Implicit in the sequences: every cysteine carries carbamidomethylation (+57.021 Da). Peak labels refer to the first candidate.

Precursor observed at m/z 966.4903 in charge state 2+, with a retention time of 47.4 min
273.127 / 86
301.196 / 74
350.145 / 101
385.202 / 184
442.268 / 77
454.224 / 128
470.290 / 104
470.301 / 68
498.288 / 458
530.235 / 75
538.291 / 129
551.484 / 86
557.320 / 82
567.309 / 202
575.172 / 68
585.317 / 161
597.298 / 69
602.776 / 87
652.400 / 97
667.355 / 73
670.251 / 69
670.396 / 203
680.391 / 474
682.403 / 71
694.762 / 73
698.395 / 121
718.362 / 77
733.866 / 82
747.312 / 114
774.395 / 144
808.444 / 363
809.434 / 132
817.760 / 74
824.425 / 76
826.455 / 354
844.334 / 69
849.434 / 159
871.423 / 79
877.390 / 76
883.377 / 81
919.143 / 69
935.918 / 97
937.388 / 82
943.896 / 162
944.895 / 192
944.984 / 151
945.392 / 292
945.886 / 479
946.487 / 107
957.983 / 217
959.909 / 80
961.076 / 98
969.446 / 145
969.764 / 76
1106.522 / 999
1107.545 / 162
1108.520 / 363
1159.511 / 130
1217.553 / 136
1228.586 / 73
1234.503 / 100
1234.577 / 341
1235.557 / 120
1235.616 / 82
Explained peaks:
538.291	y4
849.434	y7 +PDV
1106.522	y9 +PC
1234.577	y10 +Q
774.395	y13 2+ +ISI
385.202	b4
498.288	b5 +I
585.317	b6 +S
698.395	b7 +I
826.455	b8 +Q
1217.553	y10-NH3
567.309	b6-H2O
680.391	b7-H2O
808.444	b8-H2O
809.434	b8-NH3
470.290	a5
557.320	a6
957.983	prec-NH3 2+
Peptide: LGDVISIQPCPDVK[Carbamyl]YGK
ID confidence: possible
Neutral mass: 1930.966 Da

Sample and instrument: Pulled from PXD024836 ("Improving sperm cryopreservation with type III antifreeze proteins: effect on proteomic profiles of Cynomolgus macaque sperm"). Conditions of this sample: organism: Macaca fascicularis; material: sperm. Peptides were produced with trypsin as the protease. Instrument: timsTOF Pro.